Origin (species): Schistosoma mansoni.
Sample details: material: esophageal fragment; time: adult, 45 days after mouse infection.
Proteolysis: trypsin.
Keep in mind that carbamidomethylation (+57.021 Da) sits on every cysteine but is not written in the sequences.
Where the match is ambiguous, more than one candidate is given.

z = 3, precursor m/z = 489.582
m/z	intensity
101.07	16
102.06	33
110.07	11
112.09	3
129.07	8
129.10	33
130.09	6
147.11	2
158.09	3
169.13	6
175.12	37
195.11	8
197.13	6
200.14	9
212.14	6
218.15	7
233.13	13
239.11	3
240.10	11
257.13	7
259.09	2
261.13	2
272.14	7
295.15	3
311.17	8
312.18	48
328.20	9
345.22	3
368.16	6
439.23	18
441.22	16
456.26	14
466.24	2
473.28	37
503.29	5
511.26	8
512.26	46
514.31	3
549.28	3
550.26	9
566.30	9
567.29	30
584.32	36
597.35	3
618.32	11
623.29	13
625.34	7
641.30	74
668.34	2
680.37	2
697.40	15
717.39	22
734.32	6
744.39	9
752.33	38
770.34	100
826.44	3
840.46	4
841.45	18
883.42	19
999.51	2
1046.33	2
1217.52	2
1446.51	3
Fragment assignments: y1 at 175.12 | y2 at 312.18 | y3 at 441.22 | y4 at 512.26 | y5 at 641.30 | y6 at 770.34 | y7 at 883.42 | b2 at 200.14 | b3 at 328.20 | b4 at 456.26 | b5 at 584.32 | b6 at 697.40 | b7 at 826.44 | y1-NH3 at 158.09 | y2-NH3 at 295.15 | y5-H2O at 623.29 | y6-H2O at 752.33 | b3-NH3 at 311.17 | b4-NH3 at 439.23 | b5-H2O at 566.30 | b5-NH3 at 567.29 | b6-NH3 at 680.37 | int. QQ at 257.13 | int. EE at 259.09 | imm Q at 101.07 | imm E at 102.06 | imm H at 110.07 | imm R-NH3 at 112.09
Peptide matches:
#1 KAQQQIEEAEHR, very high, 99%
Formula: C60H99N21O22
Calculated mass: 1465.7274 Da
Intensity explained: 69%
Bond coverage: 10 of 11
Precursor neutral mass: 1465.724 Da
Residues whose order the peaks leave open: K1-A2